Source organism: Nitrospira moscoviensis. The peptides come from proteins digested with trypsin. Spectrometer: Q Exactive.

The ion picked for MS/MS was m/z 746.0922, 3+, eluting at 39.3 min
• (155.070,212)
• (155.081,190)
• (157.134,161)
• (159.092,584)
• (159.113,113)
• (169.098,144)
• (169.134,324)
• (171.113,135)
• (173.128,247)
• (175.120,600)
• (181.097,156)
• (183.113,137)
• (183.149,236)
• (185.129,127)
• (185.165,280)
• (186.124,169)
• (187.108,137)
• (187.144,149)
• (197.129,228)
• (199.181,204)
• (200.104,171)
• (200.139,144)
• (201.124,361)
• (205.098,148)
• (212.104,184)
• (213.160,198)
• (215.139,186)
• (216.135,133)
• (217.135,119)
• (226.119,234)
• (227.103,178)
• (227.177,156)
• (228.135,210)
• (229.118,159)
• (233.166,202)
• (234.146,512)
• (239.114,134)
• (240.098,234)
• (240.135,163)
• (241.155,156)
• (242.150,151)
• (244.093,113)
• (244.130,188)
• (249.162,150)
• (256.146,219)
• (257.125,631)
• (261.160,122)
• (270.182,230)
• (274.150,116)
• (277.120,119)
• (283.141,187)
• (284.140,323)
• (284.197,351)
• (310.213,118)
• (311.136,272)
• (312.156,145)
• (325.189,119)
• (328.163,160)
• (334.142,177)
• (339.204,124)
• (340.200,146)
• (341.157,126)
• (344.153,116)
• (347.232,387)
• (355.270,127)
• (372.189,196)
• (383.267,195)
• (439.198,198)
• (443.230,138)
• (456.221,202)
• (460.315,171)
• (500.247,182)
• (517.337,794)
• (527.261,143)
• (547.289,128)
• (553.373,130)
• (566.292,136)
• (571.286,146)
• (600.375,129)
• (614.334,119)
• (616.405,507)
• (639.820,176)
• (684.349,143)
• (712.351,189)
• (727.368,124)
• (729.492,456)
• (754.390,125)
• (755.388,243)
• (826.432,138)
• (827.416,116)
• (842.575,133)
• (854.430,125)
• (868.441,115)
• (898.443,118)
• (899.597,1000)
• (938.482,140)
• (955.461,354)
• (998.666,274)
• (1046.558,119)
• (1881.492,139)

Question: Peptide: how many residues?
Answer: Its length is 23 residues.

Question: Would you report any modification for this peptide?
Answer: No reportable modification.

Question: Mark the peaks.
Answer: 234.15: y2, 347.23: y3, 460.32: y4, 517.34: y5, 616.41: y6, 729.49: y7, 842.58: y8, 899.60: y9, 998.67: y10, 257.13: b3, 456.22: b5, 527.26: b6, 898.44: b10, 955.46: b11, 754.39: b16^2+, 216.14: y2-H2O, 239.11: b3-H2O, 240.10: b3-NH3, 439.20: b5-NH3, 200.10: AAG internal, 226.12: AGP internal, 244.09: DAG internal, 270.18: VGL internal, 284.20: GLL internal, 328.16: AQQ internal, 372.19: AGKD internal, 383.27: VGLL internal, 159.09: imm W

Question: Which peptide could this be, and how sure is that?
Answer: GAQQAAGKDAGPWVGLLVGLLSK
Posterior probability: 0.98
Lower-ranked matches: none

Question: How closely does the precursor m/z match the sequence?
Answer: That is an error of +7.7 ppm, since the calculated m/z is 746.0865.

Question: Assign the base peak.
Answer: It is y9 at m/z 899.597: the last 9 residues (GLLVGLLSK), charge 1+.

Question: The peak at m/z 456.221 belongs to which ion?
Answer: m/z 456.221 is assigned as b5, that is, the first 5 residues (GAQQA), charge 1+.